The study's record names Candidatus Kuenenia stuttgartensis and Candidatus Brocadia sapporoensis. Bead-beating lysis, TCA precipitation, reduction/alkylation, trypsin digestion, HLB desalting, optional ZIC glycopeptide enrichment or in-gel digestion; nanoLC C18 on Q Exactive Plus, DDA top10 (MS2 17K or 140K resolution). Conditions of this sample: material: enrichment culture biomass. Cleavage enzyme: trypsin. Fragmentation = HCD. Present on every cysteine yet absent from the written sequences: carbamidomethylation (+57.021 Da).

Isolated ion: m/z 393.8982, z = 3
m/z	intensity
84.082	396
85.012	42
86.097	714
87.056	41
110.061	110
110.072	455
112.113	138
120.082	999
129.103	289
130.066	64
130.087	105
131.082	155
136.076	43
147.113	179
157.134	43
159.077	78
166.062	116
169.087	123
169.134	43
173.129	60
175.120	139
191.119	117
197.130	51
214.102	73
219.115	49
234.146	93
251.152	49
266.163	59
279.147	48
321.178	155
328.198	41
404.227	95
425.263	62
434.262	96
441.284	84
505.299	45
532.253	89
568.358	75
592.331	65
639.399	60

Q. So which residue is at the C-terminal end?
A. K (lysine).

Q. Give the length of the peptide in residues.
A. The peptide has 11 residues.

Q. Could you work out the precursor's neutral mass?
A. Computed: 1178.673 Da. Method: (m/z − 1.00728) × 3.

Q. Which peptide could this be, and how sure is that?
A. {"KQALFSALSSK": 0.99}

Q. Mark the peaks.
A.
mz,ion
84.082,immonium K-17
86.097,immonium L/I
120.082,immonium F
129.103,y1-18
130.087,y1-17
131.082,SA-28 internal
147.113,y1
159.077,SA internal
234.146,y2
321.178,y3
328.198,b3
434.262,y4
441.284,b4
505.299,y5
592.331,y6